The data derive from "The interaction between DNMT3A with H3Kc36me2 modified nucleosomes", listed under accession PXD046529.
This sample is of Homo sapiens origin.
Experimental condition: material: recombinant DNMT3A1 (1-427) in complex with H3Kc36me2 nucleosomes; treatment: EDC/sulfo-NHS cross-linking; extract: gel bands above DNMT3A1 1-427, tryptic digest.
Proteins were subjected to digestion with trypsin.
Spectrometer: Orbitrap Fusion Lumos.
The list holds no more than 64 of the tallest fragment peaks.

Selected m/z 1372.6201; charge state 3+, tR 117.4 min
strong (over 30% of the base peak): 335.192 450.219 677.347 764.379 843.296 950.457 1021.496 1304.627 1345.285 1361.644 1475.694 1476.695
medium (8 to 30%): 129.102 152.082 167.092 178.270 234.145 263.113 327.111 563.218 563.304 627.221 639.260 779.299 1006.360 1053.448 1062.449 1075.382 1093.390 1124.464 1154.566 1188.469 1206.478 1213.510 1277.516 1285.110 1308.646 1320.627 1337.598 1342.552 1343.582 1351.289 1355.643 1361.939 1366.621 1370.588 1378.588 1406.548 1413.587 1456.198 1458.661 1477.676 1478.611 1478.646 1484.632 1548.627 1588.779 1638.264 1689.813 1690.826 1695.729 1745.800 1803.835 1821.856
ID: no peptide assigned